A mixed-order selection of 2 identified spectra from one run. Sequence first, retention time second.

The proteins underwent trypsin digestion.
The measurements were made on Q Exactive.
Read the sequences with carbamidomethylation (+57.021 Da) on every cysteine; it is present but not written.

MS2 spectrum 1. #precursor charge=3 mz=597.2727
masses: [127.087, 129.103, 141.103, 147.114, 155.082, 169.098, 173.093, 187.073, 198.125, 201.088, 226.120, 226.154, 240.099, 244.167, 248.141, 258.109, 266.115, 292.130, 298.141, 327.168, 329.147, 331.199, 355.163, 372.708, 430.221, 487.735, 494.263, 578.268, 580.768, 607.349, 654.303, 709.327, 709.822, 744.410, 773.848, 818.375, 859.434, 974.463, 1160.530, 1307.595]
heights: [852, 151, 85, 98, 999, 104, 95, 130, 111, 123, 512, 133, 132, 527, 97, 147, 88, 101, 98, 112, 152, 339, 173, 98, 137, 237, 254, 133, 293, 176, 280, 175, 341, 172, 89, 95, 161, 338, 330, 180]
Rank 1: GPAEQFGEN[Deamidated]DHIYSPK
Match confidence: near certain, 99%
Competing matches: none
Annotated peaks:
127.087,a2
129.103,y1-18
141.103,internal PA-28
147.114,y1
155.082,b2
169.098,internal PA
173.093,internal AE-28
187.073,internal GE
198.125,a3
201.088,internal AE
226.120,b3
226.154,y2-18
240.099,internal EQ-18
244.167,y2
258.109,internal EQ
298.141,internal PAE
327.168,a4
329.147,internal AEQ
331.199,y3
355.163,b4
372.708,y6^2
430.221,y7^2
487.735,y8^2
494.263,y4
578.268,y15^3
580.768,y10^2
607.349,y5
654.303,y11^2
709.327,y12-18^2
709.822,y12-17^2
744.410,y6
773.848,y13-18^2
818.375,y14^2
859.434,y7
974.463,y8
1160.530,y10
1307.595,y11
Eluted at 74.0 min

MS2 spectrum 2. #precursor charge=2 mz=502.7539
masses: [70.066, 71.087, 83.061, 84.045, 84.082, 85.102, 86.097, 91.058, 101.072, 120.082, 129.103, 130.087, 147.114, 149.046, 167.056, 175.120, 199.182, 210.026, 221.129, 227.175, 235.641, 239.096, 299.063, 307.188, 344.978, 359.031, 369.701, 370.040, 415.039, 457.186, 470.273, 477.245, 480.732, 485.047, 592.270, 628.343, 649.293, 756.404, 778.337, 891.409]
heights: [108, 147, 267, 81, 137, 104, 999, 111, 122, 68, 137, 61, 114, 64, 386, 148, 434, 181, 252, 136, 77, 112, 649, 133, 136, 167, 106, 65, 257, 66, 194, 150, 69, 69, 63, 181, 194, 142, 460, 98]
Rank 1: ILEGN[Deamidated]NSTR
Match confidence: near certain, 98%
Competing matches: none
Annotated peaks:
84.045,imm(E-18)
86.097,imm(L/I)
175.120,y1
199.182,a2
227.175,b2
477.245,y4
592.270,y5
649.293,y6
778.337,y7
891.409,y8
Eluted at 33.2 min